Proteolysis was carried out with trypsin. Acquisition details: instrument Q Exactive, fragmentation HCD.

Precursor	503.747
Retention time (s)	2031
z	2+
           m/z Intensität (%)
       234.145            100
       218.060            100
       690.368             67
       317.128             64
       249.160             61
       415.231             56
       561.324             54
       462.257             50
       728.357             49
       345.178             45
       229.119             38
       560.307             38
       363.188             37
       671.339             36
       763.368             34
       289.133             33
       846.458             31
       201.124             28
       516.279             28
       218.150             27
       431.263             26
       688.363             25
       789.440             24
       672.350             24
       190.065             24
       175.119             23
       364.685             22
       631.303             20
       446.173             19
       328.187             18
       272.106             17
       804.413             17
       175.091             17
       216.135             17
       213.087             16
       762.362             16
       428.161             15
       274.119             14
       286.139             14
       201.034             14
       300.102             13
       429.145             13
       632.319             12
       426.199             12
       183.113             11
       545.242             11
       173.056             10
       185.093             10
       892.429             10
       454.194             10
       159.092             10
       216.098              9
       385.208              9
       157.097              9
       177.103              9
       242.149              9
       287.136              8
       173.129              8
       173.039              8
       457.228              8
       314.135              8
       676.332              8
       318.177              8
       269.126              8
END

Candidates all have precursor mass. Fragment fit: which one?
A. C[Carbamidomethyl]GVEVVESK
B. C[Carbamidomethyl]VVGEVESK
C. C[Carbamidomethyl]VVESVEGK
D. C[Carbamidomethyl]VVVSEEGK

A.

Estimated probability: 0.99
What each peak is:
| m/z | ion |
|---|---|
| 157.097 | internal GV |
| 190.065 | a2 |
| 201.124 | internal VE-CO |
| 216.135 | y2-H2O |
| 218.060 | b2 |
| 229.119 | internal VE |
| 234.145 | y2 |
| 286.139 | internal GVE |
| 289.133 | a3 |
| 317.128 | b3 |
| 328.187 | internal VEV |
| 345.178 | y3-H2O |
| 363.188 | y3 |
| 385.208 | internal GVEV |
| 428.161 | b4-H2O |
| 446.173 | b4 |
| 457.228 | internal EVVE |
| 462.257 | y4 |
| 545.242 | b5 |
| 561.324 | y5 |
| 690.368 | y6 |
| 789.440 | y7 |
| 846.458 | y8 |